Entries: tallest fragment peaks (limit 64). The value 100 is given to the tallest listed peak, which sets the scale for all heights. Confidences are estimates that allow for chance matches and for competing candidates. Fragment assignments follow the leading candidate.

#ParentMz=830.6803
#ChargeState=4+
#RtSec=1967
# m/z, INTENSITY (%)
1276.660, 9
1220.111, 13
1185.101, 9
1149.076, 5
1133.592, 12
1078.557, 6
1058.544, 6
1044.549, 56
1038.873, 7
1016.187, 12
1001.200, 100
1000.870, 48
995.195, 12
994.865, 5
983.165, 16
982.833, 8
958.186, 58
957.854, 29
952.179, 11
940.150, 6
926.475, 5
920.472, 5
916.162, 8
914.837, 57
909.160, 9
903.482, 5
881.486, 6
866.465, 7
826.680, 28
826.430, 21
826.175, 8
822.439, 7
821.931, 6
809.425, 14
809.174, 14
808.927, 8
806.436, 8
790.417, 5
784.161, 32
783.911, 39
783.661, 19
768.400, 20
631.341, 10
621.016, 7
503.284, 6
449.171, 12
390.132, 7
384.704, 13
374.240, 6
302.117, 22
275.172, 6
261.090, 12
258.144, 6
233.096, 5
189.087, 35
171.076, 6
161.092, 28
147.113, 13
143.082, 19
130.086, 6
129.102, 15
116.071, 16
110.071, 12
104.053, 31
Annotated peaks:
147.113,y1
275.172,y2
374.240,y3
503.284,y4
631.341,y5
768.400,y6
384.704,y6²⁺
881.486,y7
621.016,y17³⁺
914.837,y25³⁺
957.854,y26³⁺
1000.870,y27³⁺
1044.549,y28³⁺
783.661,y28⁴⁺
808.927,y29⁴⁺
189.087,b2
449.171,b4
1149.076,b21²⁺
1220.111,b23²⁺
1276.660,b24²⁺
982.833,b27³⁺
1058.544,b29³⁺
129.102,y1-H2O
130.086,y1-NH3
258.144,y2-NH3
171.076,b2-H2O
302.117,b3-H2O
161.092,a2
826.175,p-H2O⁴⁺
826.430,p-NH3⁴⁺
143.082,internal AA
233.096,internal TM
261.090,internal ME
390.132,internal MEE
104.053,imm(M)
110.071,imm(H)
783.911,y28⁴⁺ M+1
784.161,y28⁴⁺ M+2
809.174,y29⁴⁺ M+1
809.425,y29⁴⁺ M+2
826.680,p-NH3⁴⁺ M+1
958.186,y26³⁺ M+1
983.165,b27³⁺ M+1
1001.200,y27³⁺ M+1
Best candidate: STMEEPTEGLRVELRPVDSGLAALHQEVQK (prob. 90%)
Formula: C141H235N41O49S; Calculated mass: 3318.6878 Da; Intensity explained: 85%; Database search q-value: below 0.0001; Source protein: Uncharacterized protein (Amuc_1704, B2UMG6); Position in protein: 103-132; Precursor neutral mass: 3318.692 Da

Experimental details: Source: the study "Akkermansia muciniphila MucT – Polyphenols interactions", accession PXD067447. The sample was prepared from Akkermansia muciniphila ATCC BAA-835. Protease for the digest: trypsin. Acquisition details: instrument Orbitrap Exploris 480, fragmentation HCD.